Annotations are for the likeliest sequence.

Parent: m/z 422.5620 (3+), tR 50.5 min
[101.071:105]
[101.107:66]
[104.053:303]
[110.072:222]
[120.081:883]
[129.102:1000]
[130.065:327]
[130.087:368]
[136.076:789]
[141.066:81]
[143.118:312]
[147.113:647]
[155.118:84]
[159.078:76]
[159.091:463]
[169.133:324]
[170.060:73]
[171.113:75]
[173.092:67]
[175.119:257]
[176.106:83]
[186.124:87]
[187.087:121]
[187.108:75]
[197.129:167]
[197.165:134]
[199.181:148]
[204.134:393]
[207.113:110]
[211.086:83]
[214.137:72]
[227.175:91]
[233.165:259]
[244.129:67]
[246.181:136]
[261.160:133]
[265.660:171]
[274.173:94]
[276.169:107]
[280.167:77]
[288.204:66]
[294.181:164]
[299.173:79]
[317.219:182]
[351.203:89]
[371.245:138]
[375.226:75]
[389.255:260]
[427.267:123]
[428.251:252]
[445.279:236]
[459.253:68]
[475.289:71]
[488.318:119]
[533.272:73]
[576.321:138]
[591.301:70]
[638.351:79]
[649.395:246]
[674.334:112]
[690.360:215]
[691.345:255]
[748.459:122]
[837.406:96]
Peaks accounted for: y_1 147.113; y_2 246.181; y_3 317.219; y_4 445.279; y_5 576.321; y_6 691.345; b_2 276.169; b_3 389.255; b_5 690.360; y_1-H2O 129.102; y_1-NH3 130.087; y_4-H2O 427.267; y_4-NH3 428.251; b_3-H2O 371.245; b_3-H2O++ 186.124; a_1 101.107; QAV internal 299.173; Imm-Q 101.071; Imm-M 104.053; Imm-F 120.081; Imm-W 159.091
Plausible peptides:
  KFIWDMQAVK (confidence 99%)
PTMs: none; Formula: C60H92N14O14S; Precursor error: +0.3 ppm; Backbone bonds with an ion: 8 of 9; Neutral mass: 1264.664 Da

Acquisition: Organism: Maribacter sp. MAR_2009_72. Experimental condition: strain: MAR_2009_72 (DSM 29384); material: cells; medium: HaHa_100V with 0.3 g/L casamino acids; treatment: galactose; dose: 2 g/L; time: harvest at OD600 0.25. Protein digestion was performed with trypsin. Spectra were recorded on Q Exactive HF using HCD fragmentation.